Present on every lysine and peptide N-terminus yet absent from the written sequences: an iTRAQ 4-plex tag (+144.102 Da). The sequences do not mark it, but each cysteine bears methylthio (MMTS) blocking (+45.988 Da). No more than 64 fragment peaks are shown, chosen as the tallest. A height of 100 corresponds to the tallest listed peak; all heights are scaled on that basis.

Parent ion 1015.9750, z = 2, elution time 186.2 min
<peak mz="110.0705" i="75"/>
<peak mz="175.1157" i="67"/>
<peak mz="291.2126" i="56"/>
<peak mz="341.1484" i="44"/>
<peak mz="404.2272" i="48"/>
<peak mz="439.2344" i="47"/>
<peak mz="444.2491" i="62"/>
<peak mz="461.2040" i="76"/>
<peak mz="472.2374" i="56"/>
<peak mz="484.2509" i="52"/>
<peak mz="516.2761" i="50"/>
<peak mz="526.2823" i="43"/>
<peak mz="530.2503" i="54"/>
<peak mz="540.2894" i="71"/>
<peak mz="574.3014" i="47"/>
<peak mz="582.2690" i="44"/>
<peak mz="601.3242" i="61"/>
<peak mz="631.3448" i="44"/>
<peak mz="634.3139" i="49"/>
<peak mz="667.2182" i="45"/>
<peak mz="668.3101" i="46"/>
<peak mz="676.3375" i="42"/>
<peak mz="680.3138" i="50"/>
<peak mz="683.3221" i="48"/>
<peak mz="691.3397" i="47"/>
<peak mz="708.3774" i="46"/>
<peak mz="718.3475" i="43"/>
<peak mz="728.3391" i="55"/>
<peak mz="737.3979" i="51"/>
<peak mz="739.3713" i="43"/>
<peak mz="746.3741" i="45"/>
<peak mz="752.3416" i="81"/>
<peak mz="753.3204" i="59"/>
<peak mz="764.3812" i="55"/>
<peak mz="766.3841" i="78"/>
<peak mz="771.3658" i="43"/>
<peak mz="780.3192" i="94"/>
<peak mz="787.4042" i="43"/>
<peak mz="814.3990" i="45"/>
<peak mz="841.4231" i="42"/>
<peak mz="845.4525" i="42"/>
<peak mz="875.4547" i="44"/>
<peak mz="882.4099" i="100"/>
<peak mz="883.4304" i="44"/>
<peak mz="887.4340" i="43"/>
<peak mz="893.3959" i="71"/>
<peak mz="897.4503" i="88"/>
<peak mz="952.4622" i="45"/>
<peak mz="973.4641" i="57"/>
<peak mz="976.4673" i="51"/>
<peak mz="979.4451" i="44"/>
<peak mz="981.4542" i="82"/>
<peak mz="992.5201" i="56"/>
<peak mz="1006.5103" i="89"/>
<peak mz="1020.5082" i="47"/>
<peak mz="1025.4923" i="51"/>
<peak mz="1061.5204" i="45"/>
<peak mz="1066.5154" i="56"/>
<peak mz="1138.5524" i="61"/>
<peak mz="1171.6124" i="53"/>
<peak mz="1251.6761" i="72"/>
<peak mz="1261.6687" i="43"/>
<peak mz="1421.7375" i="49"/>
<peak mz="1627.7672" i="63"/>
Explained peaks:
175.12  y1
540.29  y4
766.38  y6
1025.49  y8
1138.55  y9
1251.68  y10
1421.74  y12
1627.77  y14
814.40  y14²⁺
461.20  b4
667.22  b6
780.32  b7
893.40  b8
Suggested sequence: SGDGCGLLLQMPEAFFR
Confidence: 99%
Mods: only the fixed ones
Theoretical neutral mass: 2029.9546 Da
Error: -9.4 ppm
Backbone bonds with an ion: 10 of 16
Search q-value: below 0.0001
Protein match: Glutamate synthase large subunit (DN052_03995, A0A2W1KSB4)
Position in protein: 54-70
Taxon: Acidithiobacillus ferrooxidans
Neutral mass: 2029.935 Da

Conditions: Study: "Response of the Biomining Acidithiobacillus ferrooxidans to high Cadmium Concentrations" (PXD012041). Taxonomy: Acidithiobacillus ferrooxidans ATCC 53993. Experimental condition: strain: ATCC 53993; material: cells; itraq mix: control (114), adapted to 100 mM CdSO4 (115), 60 min shock in 75 mM CdSO4 (116). Protein digestion was performed with trypsin. Data acquired on TripleTOF 5600.